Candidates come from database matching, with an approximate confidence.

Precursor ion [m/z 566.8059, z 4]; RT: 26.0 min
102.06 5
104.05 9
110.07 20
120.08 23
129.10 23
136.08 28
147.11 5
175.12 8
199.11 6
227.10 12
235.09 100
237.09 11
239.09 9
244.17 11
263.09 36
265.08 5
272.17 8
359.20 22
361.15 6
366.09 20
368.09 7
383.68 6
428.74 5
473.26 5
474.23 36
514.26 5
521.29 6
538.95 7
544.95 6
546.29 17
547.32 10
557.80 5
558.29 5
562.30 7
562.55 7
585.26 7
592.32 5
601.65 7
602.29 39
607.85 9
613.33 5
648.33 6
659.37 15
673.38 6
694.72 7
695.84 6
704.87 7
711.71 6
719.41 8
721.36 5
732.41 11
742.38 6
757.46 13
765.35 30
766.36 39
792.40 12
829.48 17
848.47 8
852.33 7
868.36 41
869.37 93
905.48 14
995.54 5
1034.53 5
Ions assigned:
147.11,y1
244.17,y2
719.41,y7
428.74,y8²⁺
521.29,b4
648.33,b11²⁺
704.87,b12²⁺
544.95,b14³⁺
601.65,b16³⁺
129.10,y1-H2O
120.08,b2-NH3²⁺
562.30,precursor-H2O⁴⁺
562.55,precursor-NH3⁴⁺
110.07,H immonium
First choice: VRQHTDKVDCLLHSVAFAPK
Reliability: 0.90
Modifications: none; Molecular formula: C100H162N30O28S; Calculated monoisotopic mass: 2263.1896 Da; Species: Akkermansia muciniphila; Observed mass: 2263.194 Da; Stretches of unproven order: V1-H4, T5-L11, V15-A16, F17-A18

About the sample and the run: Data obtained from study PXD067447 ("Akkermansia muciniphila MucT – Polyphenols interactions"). organism=Akkermansia muciniphila ATCC BAA-835. Experimental condition: strain: MucT (ATCC BAA-835); material: cells; medium: basal medium; treatment: vehicle control; time: 21 h. For digestion, trypsin was used. Acquisition: HCD on Orbitrap Exploris 480.